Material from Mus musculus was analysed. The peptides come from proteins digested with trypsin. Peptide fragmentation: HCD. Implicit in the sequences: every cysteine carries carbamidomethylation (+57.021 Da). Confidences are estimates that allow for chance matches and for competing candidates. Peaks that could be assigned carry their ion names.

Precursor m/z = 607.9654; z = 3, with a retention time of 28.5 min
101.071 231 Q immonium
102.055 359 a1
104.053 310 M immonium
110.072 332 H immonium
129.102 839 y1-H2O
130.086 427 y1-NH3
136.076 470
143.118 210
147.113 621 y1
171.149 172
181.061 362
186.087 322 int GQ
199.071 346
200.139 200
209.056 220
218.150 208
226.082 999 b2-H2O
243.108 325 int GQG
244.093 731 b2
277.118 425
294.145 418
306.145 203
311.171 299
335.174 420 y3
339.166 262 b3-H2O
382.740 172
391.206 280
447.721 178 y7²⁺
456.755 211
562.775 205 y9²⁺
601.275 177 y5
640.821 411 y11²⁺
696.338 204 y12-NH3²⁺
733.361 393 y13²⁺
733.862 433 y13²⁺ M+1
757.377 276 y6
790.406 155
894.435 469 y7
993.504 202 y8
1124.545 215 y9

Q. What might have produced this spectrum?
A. ENLGQGVMVHRHEGMK
Match confidence: 99%

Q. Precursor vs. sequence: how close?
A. Calculation gives m/z 607.9664, hence an error of -1.7 ppm.